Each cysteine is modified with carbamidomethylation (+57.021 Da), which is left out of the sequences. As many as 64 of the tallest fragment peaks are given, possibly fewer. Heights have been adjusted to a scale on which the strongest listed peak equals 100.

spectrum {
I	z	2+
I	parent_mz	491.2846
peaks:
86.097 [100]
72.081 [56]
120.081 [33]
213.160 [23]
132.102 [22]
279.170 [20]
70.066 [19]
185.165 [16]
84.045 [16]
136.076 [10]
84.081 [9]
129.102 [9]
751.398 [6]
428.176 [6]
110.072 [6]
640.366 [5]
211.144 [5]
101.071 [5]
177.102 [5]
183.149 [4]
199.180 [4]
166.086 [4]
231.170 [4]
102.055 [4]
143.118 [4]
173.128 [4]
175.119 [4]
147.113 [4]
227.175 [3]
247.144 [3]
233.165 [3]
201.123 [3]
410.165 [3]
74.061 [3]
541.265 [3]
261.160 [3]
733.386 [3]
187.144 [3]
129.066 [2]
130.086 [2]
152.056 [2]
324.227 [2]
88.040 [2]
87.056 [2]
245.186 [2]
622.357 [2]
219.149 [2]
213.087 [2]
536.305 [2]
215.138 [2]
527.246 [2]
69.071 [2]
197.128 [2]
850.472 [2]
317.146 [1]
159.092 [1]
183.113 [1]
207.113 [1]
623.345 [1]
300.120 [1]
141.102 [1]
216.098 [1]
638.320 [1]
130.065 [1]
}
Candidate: LPIPDSQVL (confidence 75%)
Ions assigned:
- 86.097: L/I immonium
- 72.081: V immonium
- 213.160: y2-H2O
- 132.102: y1
- 70.066: P immonium
- 84.045: Q-NH3 immonium
- 751.398: b7
- 428.176: PDSQ internal
- 211.144: b2
- 101.071: Q immonium
- 183.149: a2
- 231.170: y2
- 733.386: b7-H2O
- 324.227: b3
- 88.040: D immonium
- 213.087: PD internal
- 536.305: b5
- 527.246: PDSQV internal
- 850.472: b8
- 623.345: b6
- 300.120: PDS internal
- 216.098: SQ internal

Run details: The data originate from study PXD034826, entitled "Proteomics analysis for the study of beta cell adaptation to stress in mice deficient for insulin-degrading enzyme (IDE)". In terms of species, the sample is from Mus musculus. The enzyme used for digestion was trypsin. Acquisition was done on timsTOF. Note that fragments of known charge are reported as if singly charged.